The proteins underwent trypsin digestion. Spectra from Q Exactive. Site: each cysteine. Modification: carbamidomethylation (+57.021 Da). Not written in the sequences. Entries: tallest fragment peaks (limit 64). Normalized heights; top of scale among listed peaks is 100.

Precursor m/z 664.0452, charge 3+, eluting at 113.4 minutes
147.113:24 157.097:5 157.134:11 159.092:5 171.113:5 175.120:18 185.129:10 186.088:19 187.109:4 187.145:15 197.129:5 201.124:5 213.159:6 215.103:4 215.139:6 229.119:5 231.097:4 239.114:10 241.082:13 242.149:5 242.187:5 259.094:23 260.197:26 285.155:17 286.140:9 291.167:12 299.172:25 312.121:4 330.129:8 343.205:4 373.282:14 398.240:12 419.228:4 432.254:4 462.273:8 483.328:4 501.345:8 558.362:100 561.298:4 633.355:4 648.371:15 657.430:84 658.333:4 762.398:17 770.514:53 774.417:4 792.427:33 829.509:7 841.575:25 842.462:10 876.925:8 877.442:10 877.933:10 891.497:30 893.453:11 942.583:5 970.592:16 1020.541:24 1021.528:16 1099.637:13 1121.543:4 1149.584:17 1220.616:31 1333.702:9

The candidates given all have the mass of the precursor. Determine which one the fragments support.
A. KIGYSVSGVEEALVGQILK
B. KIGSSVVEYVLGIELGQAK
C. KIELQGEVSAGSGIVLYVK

Candidate A.

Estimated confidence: confident, 99%
Annotated peaks: 147.113: y1, 260.197: y2, 373.282: y3, 187.145: y3^2, 501.345: y4, 558.362: y5, 657.430: y6, 770.514: y7, 970.592: y9, 1099.637: y10, 242.187: b2, 462.273: b4, 648.371: b6, 792.427: b8, 891.497: b9, 1020.541: b10, 1149.584: b11, 1220.616: b12, 1333.702: b13, 483.328: y4-H2O, 774.417: b8-H2O, 157.097: internal-GV, 157.134: internal-AL-CO, 171.113: internal-IG, 185.129: internal-AL, 186.088: internal-GQ, 187.109: internal-SV, 201.124: internal-VE-CO, 213.159: internal-LV, 229.119: internal-VE, 231.097: internal-EE-CO, 241.082: internal-EE-H2O, 242.149: internal-QI, 259.094: internal-EE, 285.155: internal-VGQ, 286.140: internal-GVE, 299.172: internal-GQI, 312.121: internal-EEA-H2O, 330.129: internal-EEA, 398.240: internal-LVGQ